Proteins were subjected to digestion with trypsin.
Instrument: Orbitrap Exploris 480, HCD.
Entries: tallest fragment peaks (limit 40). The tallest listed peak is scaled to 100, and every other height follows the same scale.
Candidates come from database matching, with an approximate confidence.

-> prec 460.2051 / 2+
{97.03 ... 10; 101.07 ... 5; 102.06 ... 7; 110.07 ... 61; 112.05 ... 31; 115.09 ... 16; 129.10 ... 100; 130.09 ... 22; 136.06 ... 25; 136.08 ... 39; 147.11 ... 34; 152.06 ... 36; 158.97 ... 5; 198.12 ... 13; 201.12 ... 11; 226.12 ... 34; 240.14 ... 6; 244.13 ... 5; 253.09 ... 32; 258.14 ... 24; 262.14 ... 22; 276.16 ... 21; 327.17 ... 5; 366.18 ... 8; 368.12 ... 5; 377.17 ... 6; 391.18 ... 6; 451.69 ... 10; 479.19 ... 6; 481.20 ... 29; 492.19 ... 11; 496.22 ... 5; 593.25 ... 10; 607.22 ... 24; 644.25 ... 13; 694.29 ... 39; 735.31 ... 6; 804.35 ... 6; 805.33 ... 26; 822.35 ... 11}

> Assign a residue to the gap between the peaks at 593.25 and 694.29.
The residue mass of threonine (T) is 101.05, which matches the gap of 101.04.

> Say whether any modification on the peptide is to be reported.
None.

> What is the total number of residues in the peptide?
8 amino acid residues.

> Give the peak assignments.
147.11 -> y(1), 276.16 -> y(2), 391.18 -> y(3), 593.25 -> y(5), 694.29 -> y(6), 822.35 -> y(7), 226.12 -> b(2), 327.17 -> b(3), 644.25 -> b(6), 129.10 -> y(1)-H2O, 130.09 -> y(1)-NH3, 258.14 -> y(2)-H2O, 804.35 -> y(7)-H2O, 805.33 -> y(7)-NH3, 198.12 -> a(2), 451.69 -> prec-NH3^2, 101.07 -> imm Q, 102.06 -> imm E

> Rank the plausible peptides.
1) PQTSDDEK [near certain, 99%]